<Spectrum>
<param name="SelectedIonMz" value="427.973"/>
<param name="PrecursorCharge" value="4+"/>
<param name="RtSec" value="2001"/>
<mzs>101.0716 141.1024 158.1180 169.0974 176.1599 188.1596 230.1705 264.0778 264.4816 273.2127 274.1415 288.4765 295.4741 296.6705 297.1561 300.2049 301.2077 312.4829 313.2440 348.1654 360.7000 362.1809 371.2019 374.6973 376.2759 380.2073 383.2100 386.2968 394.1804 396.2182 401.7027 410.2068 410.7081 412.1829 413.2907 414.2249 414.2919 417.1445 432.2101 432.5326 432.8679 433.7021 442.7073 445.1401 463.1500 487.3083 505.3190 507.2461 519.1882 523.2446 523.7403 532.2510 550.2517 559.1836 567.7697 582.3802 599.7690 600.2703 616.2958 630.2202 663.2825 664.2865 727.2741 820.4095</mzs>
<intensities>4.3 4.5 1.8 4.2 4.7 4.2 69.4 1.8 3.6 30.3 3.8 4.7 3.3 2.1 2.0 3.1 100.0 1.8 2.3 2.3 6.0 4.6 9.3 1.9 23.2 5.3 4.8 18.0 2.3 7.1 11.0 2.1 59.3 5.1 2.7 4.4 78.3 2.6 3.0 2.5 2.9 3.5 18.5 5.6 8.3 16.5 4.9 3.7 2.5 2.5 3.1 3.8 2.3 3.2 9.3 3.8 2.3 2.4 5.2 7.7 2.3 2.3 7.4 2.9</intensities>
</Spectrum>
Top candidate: (+229.16)-ALPAQDPPM(+15.99)EK(+229.16) with a calcium ion in place of two protons (+37.947 Da); the site is not settled (prob. 0.85); else something else (prob. 0.15)
Protein's organism: Mus musculus; Precursor neutral mass: 1707.863 Da
Peak identities: Q immonium = 101.0716, int(PA-CO) = 141.1024, int(PA) = 169.0974, whole tag = 230.1705, a1 = 273.2127, int(PAQ) = 297.1561, b1 = 301.2077, y4-CH4SO(2+) = 362.1809, y1 = 376.2759, a2 = 386.2968, y4(2+) = 394.1804, y5-CH4SO(2+) = 410.7081, int(PAQD) = 412.1829, b2 = 414.2919, y5-H2O(2+) = 433.7021, y5(2+) = 442.7073, y8-CH4SO(2+) = 567.7697, b4 = 582.3802, y8(2+) = 599.7690, y8(2+) 13C = 600.2703, y5-CH4SO = 820.4095

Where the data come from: Sample organism: Mus musculus. Sample details: strain: C57BL/6 background; material: tibialis anterior muscle; health: mixed: healthy and Duchenne muscular dystrophy models; time: 16 weeks of age; multiplexed genotypes: wild type, mdx, mdx52 (3 mice each); fraction: IEF fraction 44. Proteins were proteolysed with trypsin. Tandem mass spectra were obtained on Q Exactive by means of HCD fragmentation.